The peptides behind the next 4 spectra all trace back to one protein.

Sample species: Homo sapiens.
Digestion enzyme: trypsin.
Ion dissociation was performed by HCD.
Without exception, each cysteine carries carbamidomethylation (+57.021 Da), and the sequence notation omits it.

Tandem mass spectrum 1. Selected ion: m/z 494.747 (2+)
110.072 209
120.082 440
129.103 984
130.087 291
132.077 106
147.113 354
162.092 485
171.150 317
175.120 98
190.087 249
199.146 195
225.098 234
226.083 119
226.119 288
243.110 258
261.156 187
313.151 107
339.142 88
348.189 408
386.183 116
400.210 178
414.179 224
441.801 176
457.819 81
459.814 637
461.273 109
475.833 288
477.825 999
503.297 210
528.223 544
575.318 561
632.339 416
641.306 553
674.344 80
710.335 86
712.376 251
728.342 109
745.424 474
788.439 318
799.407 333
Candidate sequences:
* [+42.0106]-FSHNISNK, very high, 99%
Assignments: 110.072 = imm(H), 120.082 = imm(F), 129.103 = y1-H2O, 130.087 = y1-NH3, 147.113 = y1, 162.092 = a1, 190.087 = b1, 225.098 = internal-SH, 261.156 = y2, 339.142 = internal-SHN, 348.189 = y3, 386.183 = a3, 400.210 = y7++, 414.179 = b3, 461.273 = y4, 528.223 = b4, 575.318 = y5, 641.306 = b5, 710.335 = b6-H2O, 712.376 = y6, 728.342 = b6, 799.407 = y7

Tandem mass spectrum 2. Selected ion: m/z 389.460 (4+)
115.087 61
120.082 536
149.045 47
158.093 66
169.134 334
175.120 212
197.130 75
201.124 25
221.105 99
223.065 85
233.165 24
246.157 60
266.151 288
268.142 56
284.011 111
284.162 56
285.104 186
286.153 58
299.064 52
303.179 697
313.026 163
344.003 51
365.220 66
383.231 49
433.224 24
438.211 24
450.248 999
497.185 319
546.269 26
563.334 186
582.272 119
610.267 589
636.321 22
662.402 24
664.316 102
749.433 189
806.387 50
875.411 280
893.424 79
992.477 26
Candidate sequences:
* M[+15.9949]HPDIPVSVIFGAR, very high, 99%
Assignments: 120.082 = imm(F), 158.093 = y1-NH3, 169.134 = internal-PV-CO, 175.120 = y1, 197.130 = internal-PV, 221.105 = b2-CH4SO, 246.157 = y2, 266.151 = internal-PVS-H2O, 284.162 = internal-PVS, 285.104 = b2, 286.153 = y3-NH3, 303.179 = y3, 383.231 = internal-PVSV, 433.224 = y4-NH3, 438.211 = b8-H2O++, 450.248 = y4, 497.185 = b4, 546.269 = b5-CH4SO, 563.334 = y5, 582.272 = a5, 610.267 = b5, 662.402 = y6, 749.433 = y7, 806.387 = b7, 875.411 = b8-H2O, 893.424 = b8

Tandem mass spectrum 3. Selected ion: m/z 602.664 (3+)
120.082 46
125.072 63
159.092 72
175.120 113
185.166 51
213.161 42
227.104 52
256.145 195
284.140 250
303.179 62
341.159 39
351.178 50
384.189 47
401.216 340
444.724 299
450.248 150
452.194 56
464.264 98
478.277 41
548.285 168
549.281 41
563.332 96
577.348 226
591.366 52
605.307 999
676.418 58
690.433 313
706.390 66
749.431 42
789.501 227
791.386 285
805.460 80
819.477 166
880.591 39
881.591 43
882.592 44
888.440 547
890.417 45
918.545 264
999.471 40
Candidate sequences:
* VNHLILVEPWGFPER, very high, 99%
Assignments: 120.082 = imm(F), 159.092 = imm(W), 175.120 = y1, 185.166 = internal-LV-CO, 213.161 = internal-LV, 227.104 = internal-EP, 256.145 = internal-PW-CO, 284.140 = internal-PW, 341.159 = internal-PWG, 351.178 = b3, 384.189 = y3-NH3, 401.216 = y3, 444.724 = y7++, 464.264 = b4, 478.277 = internal-NHLI, 548.285 = y4, 577.348 = b5, 605.307 = y5, 690.433 = b6, 789.501 = b7, 791.386 = y6, 888.440 = y7, 918.545 = b8, 999.471 = y8-H2O

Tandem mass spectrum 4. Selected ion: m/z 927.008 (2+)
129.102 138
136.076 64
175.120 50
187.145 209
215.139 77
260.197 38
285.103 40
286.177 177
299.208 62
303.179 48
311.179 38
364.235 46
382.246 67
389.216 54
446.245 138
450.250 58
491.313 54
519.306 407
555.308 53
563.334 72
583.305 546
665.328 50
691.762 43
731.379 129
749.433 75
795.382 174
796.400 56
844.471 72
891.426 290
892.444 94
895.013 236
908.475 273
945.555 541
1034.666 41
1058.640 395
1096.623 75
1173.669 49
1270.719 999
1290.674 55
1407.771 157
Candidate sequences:
* IGKM[+15.9949]HPDIPVSVIFGAR, high, 90%
Assignments: 175.120 = y1, 285.103 = internal-M[+15.9949]H, 286.177 = internal-VSV, 299.208 = b3, 303.179 = y3, 382.246 = b4-CH4SO, 446.245 = b4, 450.250 = y4, 519.306 = b5-CH4SO, 555.308 = a5, 563.334 = y5, 583.305 = b5, 749.433 = y7, 795.382 = b7, 844.471 = b8-CH4SO, 895.013 = precursor-CH4SO++, 908.475 = b8, 945.555 = y9, 1058.640 = y10, 1173.669 = y11, 1270.719 = y12, 1407.771 = y13

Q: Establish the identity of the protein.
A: 1-acylglycerol-3-phosphate O-acyltransferase ABHD5 (ABHD5, Q8WTS1).

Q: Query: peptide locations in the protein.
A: FSHNISNK (68-75), VNHLILVEPWGFPER (170-184), IGKMHPDIPVSVIFGAR (281-297), MHPDIPVSVIFGAR (284-297).

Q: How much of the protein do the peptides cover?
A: The peptides include 40 of the 349 residues of the protein (11%).